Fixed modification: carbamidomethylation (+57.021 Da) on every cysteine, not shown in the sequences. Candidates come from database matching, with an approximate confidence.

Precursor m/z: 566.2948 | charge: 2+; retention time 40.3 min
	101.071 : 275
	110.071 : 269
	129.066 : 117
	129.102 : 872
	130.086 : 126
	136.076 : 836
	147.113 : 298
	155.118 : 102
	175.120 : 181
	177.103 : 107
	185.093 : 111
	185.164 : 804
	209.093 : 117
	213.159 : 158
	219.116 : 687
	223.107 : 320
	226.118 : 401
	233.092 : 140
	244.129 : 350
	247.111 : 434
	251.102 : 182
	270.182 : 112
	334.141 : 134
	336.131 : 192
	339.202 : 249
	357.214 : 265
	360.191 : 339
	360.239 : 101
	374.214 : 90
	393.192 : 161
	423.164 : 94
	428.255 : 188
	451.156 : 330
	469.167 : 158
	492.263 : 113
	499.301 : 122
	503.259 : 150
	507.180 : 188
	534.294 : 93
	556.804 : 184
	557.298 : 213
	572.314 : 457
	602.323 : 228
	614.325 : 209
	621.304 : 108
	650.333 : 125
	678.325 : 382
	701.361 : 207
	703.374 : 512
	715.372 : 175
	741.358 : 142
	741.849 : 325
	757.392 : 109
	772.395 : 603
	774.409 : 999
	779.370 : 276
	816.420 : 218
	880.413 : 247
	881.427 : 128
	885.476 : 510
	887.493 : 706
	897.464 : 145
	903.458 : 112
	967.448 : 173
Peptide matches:
#1 M[Oxidation]VLAEPDGRK (confidence 99%)
Modifications: oxidation on M1; Elemental formula: C47H82N14O16S; Backbone bonds with an ion: 6 of 9; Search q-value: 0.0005; Specificity: one end was not made by the enzyme
Assigned peaks: {"y1-H2O": 129.10, "y1-NH3": 130.09, "y1": 147.11, "a2": 219.12, "b2": 247.11, "b3": 360.19, "y3": 360.24, "parent-CH4SO^2": 534.29, "parent-H2O^2": 557.30, "y5": 572.31, "y6": 701.36, "y7": 772.40, "y8": 885.48}

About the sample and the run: Proteolysis was carried out with trypsin. Data were collected with HCD fragmentation on Orbitrap Exploris 480.